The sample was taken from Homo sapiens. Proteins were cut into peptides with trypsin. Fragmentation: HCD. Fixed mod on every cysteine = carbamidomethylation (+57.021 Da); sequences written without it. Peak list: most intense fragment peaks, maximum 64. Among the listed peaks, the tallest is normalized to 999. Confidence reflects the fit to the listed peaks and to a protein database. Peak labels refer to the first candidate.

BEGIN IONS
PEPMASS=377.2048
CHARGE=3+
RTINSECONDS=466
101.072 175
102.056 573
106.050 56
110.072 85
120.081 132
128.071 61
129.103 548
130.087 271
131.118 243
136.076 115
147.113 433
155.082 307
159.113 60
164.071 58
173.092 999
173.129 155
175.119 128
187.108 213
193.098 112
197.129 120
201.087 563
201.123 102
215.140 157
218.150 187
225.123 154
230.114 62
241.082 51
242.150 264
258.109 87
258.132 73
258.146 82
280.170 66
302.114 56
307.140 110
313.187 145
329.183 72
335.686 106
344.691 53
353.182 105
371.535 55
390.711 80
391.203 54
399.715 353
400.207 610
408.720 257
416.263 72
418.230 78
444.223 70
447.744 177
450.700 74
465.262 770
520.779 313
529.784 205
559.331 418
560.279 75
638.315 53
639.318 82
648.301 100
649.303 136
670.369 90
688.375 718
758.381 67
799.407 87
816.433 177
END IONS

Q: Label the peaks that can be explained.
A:
101.072	Q immonium
102.056	E immonium
129.103	y1-H2O
130.087	y1-NH3
147.113	y1
173.092	a2
201.087	b2
230.114	QE-CO internal
242.150	LQ internal
258.109	QE internal
258.146	y2-NH3
280.170	y5 2+
335.686	y6-H2O 2+
344.691	y6 2+
399.715	y7-H2O 2+
400.207	y7-NH3 2+
408.720	y7 2+
465.262	y8 2+
520.779	y9-H2O 2+
529.784	y9 2+
559.331	y5
670.369	y6-H2O
688.375	y6
799.407	y7-NH3
816.433	y7

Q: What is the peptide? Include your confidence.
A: AELQEGARQK
Confidence: secure

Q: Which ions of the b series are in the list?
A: b2.

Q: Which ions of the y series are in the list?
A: y1, y5, y6, y7, y8 and y9.

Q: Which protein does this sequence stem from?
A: Apolipoprotein A-I (APOA1, P02647), residues 148 to 157.